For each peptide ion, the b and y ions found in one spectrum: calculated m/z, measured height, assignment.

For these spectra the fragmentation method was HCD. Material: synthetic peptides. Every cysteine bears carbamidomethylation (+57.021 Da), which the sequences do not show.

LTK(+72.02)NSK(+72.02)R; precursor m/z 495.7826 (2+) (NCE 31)
175.119 : 28 = y1
215.139 : 27 = b2
375.235 : 6 = y2
388.717 : 35 = y5 2+
415.255 : 2 = b3
439.241 : 46 = y6 2+
462.267 : 39 = y3
576.310 : 100 = y4
776.426 : 94 = y5
816.446 : 2 = b6
877.474 : 50 = y6

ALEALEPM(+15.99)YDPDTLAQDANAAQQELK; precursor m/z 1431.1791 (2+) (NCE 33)
147.113 : 16 = y1
185.128 : 72 = b2
314.171 : 100 = b3
385.208 : 58 = b4
498.292 : 32 = b5
901.474 : 30 = y8
1286.634 : 41 = y12
1712.845 : 46 = y16

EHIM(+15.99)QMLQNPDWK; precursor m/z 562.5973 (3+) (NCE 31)
147.113 : 47 = y1
264.118 : 3 = b4 2+
267.109 : 5 = b2
273.140 : 4 = y4 2+
328.147 : 27 = b5 2+
333.192 : 56 = y2
380.193 : 11 = b3
393.667 : 6 = b6 2+
448.219 : 3 = y3
450.209 : 1 = b7 2+
450.732 : 1 = y7 2+
545.272 : 100 = y4
619.786 : 1 = b10 2+
653.800 : 3 = y10 2+
655.287 : 48 = b5
659.315 : 26 = y5
770.340 : 21 = b12 2+
786.327 : 29 = b6
787.373 : 50 = y6
899.411 : 11 = b7
900.457 : 6 = y7
1027.470 : 2 = b8
1539.672 : 1 = b12

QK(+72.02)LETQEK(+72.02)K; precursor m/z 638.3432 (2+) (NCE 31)
147.113 : 49 = y1
302.669 : 1 = y4 2+
329.182 : 41 = b2
347.229 : 68 = y2
417.714 : 2 = y6 2+
442.266 : 10 = b3
474.256 : 4 = y7 2+
476.271 : 20 = y3
565.290 : 5 = b8 2+
571.309 : 6 = b4
604.330 : 19 = y4
672.356 : 1 = b5
705.378 : 60 = y5
834.420 : 70 = y6
947.504 : 100 = y7
1147.620 : 4 = y8

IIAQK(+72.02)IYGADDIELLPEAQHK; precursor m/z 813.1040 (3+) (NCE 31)
147.113 : 5 = y1
227.175 : 26 = b2
284.172 : 16 = y2
298.213 : 6 = b3
313.697 : 1 = b5 2+
355.185 : 16 = y6 2+
370.239 : 1 = b6 2+
411.727 : 2 = y7 2+
412.230 : 4 = y3
451.771 : 1 = b7 2+
480.282 : 1 = b8 2+
483.267 : 10 = y4
515.800 : 2 = b9 2+
532.790 : 1 = y9 2+
573.314 : 1 = b10 2+
612.310 : 2 = y5
626.387 : 16 = b5
630.827 : 1 = b11 2+
687.369 : 2 = b12 2+
709.363 : 100 = y6
739.471 : 12 = b6
739.878 : 1 = y13 2+
751.891 : 1 = b13 2+
768.389 : 3 = y14 2+
808.432 : 1 = b14 2+
822.447 : 25 = y7
849.920 : 2 = y15 2+
902.535 : 5 = b7
906.462 : 3 = y16 2+
913.501 : 1 = b16 2+
935.531 : 13 = y8
959.556 : 3 = b8
1006.520 : 2 = y17 2+
1030.593 : 4 = b9
1064.573 : 13 = y9
1070.550 : 1 = y18 2+
1106.068 : 1 = y19 2+
1145.620 : 1 = b10
1162.610 : 1 = y20 2+
1177.658 : 4 = y10
1260.647 : 10 = b11
1292.684 : 1 = y11
1373.731 : 1 = b12
1407.711 : 2 = y12
1478.749 : 1 = y13
1502.774 : 1 = b13
1535.770 : 3 = y14
1698.833 : 3 = y15
1811.917 : 1 = y16

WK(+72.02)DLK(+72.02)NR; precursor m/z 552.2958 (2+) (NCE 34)
175.119 : 22 = y1
289.162 : 8 = y2
387.203 : 6 = b2
459.256 : 2 = y6 2+
489.278 : 11 = y3
502.230 : 4 = b3
602.362 : 31 = y4
717.389 : 100 = y5
917.505 : 53 = y6
929.473 : 3 = b6

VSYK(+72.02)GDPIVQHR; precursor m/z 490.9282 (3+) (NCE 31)
156.593 : 1 = y2 2+
175.119 : 34 = y1
187.108 : 27 = b2
220.622 : 1 = y3 2+
270.156 : 9 = y4 2+
275.647 : 1 = b4 2+
312.178 : 28 = y2
326.698 : 1 = y5 2+
361.671 : 2 = b6 2+
375.224 : 61 = y6 2+
410.198 : 3 = b7 2+
432.738 : 2 = y7 2+
440.236 : 59 = y3
461.249 : 17 = y8 2+
539.305 : 100 = y4
550.287 : 7 = b4
561.307 : 33 = y9 2+
607.309 : 3 = b5
642.838 : 15 = y10 2+
652.389 : 20 = y5
686.354 : 12 = y11 2+
722.336 : 16 = b6
749.442 : 88 = y6
819.388 : 2 = b7
864.469 : 7 = y7
921.490 : 41 = y8
932.472 : 4 = b8
1031.541 : 1 = b9
1121.606 : 5 = y9

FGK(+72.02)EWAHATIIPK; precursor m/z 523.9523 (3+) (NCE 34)
147.113 : 19 = y1
205.097 : 10 = b2
244.166 : 100 = y2
357.250 : 5 = y3
390.242 : 3 = y7 2+
405.213 : 14 = b3
425.761 : 3 = y8 2+
464.719 : 3 = b7 2+
500.238 : 4 = b8 2+
518.801 : 4 = y9 2+
534.256 : 3 = b4
550.762 : 6 = b9 2+
571.381 : 4 = y5
583.322 : 4 = y10 2+
607.304 : 1 = b10 2+
642.419 : 27 = y6
683.380 : 3 = y11 2+
711.891 : 13 = y12 2+
779.477 : 7 = y7
791.372 : 7 = b6
850.515 : 4 = y8
928.431 : 2 = b7
999.468 : 3 = b8
1036.594 : 4 = y9
1100.516 : 9 = b9
1165.636 : 3 = y10
1213.600 : 5 = b10

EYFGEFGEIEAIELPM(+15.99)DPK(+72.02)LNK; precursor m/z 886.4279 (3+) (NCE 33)
147.113 : 6 = y1
261.156 : 12 = y2
293.113 : 13 = b2
374.240 : 11 = y3
440.182 : 4 = b3
497.203 : 4 = b4
515.766 : 62 = y8 2+
572.308 : 6 = y9 2+
574.356 : 3 = y4
626.246 : 10 = b5
671.409 : 95 = y5
773.314 : 7 = b6
786.436 : 16 = y6
830.336 : 4 = b7
933.471 : 10 = y7
959.378 : 21 = b8
1030.524 : 100 = y8
1072.462 : 12 = b9
1143.608 : 14 = y9
1201.505 : 10 = b10
1272.542 : 13 = b11
1272.650 : 6 = y10
1385.734 : 2 = y11
1456.772 : 2 = y12
1514.669 : 2 = b13

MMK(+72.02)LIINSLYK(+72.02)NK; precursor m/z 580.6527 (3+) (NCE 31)
147.113 : 39 = y1
261.156 : 59 = y2
263.088 : 2 = b2
369.213 : 7 = y5 2+
461.272 : 20 = y3
463.204 : 59 = b3
502.269 : 8 = b8 2+
576.288 : 69 = b4
624.335 : 100 = y4
689.372 : 47 = b5
737.419 : 23 = y5
802.457 : 9 = b6
824.451 : 24 = y6
938.494 : 19 = y7
1277.746 : 2 = y10

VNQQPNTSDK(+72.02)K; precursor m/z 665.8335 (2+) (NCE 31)
147.113 : 32 = y1
214.119 : 25 = b2
342.177 : 33 = b3
347.229 : 15 = y2
431.219 : 9 = y7 2+
462.256 : 4 = y3
470.236 : 10 = b4
549.288 : 8 = y4
559.278 : 2 = y9 2+
650.336 : 9 = y5
764.378 : 3 = y6
861.431 : 100 = y7
989.490 : 6 = y8
1117.548 : 7 = y9

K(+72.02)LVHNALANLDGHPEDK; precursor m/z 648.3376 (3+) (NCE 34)
147.113 : 6 = y1
262.140 : 1 = y2
314.207 : 46 = b2
413.276 : 17 = b3
604.799 : 1 = y11 2+
697.339 : 3 = y13 2+
765.868 : 43 = y14 2+
815.403 : 100 = y15 2+
871.945 : 13 = y16 2+
1393.671 : 1 = y13
1530.729 : 2 = y14